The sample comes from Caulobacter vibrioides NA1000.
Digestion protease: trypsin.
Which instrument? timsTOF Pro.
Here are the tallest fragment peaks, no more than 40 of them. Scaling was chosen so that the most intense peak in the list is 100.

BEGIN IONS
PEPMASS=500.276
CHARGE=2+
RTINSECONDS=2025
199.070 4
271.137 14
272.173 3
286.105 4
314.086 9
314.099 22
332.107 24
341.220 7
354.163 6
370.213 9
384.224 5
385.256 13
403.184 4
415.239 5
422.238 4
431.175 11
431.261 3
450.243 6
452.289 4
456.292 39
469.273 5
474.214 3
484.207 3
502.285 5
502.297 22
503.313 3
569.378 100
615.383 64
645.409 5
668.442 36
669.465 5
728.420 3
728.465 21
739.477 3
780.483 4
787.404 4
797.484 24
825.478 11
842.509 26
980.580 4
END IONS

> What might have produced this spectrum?
DSEVLALPR (prob. 0.99)

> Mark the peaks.
y5 at 569.378, y4 at 456.292, y6 at 668.442, b3 at 332.107, y7 at 797.484, b3-H2O at 314.099, y3 at 385.256, b4 at 431.175, a4 at 403.184, y2 at 272.173
Another precursor seems to contribute: GVNILANAVK, charge 2, m/z 499.80; its peaks: b3 at 271.137, b4 at 384.224, y4 at 431.261, y5 at 502.297, y6 at 615.383, y7 at 728.465, y8 at 842.509